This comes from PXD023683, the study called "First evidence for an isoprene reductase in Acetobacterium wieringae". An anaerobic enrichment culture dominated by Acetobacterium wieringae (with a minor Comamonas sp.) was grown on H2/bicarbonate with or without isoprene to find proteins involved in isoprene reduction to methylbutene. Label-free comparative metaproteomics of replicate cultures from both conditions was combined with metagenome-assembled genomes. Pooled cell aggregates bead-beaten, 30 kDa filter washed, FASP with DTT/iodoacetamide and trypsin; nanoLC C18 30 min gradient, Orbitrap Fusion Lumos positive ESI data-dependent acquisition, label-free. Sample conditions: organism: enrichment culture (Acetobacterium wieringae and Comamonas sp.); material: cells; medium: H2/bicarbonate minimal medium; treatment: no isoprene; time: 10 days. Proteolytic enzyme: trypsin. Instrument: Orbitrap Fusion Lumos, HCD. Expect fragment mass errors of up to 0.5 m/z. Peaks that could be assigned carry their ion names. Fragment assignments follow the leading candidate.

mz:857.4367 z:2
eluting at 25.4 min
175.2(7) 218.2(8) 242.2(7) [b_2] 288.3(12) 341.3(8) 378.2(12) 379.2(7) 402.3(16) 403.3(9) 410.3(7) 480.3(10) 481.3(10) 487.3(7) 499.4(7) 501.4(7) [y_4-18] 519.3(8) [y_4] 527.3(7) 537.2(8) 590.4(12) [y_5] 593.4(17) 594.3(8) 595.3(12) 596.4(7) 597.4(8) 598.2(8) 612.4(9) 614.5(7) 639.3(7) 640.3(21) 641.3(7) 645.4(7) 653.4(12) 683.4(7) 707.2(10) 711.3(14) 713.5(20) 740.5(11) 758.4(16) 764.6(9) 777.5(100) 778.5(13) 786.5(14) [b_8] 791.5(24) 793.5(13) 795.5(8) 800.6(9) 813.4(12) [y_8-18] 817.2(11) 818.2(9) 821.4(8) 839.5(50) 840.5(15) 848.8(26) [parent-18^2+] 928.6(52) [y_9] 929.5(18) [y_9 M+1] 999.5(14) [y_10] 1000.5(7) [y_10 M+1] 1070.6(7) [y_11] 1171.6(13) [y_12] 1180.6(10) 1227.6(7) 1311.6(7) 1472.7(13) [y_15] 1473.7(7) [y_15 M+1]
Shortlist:
* LKDGETAAPGALAQDEK (prob. 99%)
Modified residues: none | Elemental formula: C72H120N20O28 | Matched intensity: 25% | Bonds covered: 7 of 16 | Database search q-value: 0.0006